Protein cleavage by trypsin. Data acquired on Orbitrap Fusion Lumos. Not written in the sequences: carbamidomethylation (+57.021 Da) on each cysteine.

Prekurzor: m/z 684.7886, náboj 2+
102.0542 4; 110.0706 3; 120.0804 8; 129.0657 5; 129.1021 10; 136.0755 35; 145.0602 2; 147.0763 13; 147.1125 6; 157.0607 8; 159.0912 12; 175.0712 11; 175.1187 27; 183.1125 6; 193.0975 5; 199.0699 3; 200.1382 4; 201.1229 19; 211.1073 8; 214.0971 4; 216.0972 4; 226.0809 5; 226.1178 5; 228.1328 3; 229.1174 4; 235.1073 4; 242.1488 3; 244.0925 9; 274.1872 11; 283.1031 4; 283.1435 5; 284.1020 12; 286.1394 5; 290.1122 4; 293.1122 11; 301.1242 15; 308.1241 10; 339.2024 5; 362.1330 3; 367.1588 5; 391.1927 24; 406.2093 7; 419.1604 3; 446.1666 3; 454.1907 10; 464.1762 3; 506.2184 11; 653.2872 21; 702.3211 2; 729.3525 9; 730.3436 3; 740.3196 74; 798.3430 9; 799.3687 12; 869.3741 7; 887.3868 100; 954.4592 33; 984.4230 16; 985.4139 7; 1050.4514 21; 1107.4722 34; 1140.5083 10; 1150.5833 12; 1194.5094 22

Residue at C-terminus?
Arginine, symbol R.

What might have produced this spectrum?
SSSGYFSFDTDR
Confidence: secure

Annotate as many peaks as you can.
imm. F (120.08), imm. Y (136.08), internal SG (145.06), a(2) (147.08), b(2)-18 (157.06), b(2) (175.07), y(1) (175.12), internal FS (235.11), b(3)-18 (244.09), internal SGY-18 (290.11), internal SGY (308.12), y(3) (391.19), b(5)-18 (464.18), y(4) (506.22), y(5) (653.29), y(6) (740.32), y(7)-18 (869.37), y(7) (887.39), y(8) (1050.45), y(9) (1107.47), y(10) (1194.51)

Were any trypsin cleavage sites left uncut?
There are none.